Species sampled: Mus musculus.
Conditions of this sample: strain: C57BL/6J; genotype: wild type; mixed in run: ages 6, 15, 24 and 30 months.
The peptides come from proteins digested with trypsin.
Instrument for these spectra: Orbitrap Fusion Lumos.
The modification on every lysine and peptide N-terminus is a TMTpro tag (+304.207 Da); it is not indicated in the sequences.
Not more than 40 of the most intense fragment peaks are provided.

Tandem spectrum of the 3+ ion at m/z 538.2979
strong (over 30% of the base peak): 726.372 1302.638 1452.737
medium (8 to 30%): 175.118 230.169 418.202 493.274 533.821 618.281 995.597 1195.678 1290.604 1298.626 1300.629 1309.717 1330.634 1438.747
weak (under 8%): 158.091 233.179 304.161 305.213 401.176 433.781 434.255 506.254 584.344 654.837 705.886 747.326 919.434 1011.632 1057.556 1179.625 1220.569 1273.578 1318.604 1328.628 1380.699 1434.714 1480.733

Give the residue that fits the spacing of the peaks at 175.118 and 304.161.
Measured gap 129.043 versus residue mass 129.043: a match to glutamate (E).

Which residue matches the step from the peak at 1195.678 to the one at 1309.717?
Gap: 114.039 | Match: asparagine (N) | Residue mass: 114.043

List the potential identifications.
EKEAENER
How sure: high

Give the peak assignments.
[(158.091, "y1-NH3"), (175.118, "y1"), (304.161, "y2"), (305.213, "tag ion"), (401.176, "y3-NH3"), (418.202, "y3"), (433.781, "b2++"), (434.255, "b1"), (533.821, "b4++"), (618.281, "y5"), (747.326, "y6"), (995.597, "b3"), (1179.625, "y7"), (1195.678, "b5"), (1309.717, "b6")]

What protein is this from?
Plectin (Plec, Q9QXS1), residues 2003 to 2010.

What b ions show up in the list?
b1, b2, b3, b4, b5 and b6.

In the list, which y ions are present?
y1, y2, y3, y5, y6 and y7.

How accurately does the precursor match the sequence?
+0.3 ppm, based on a calculated m/z of 538.2977.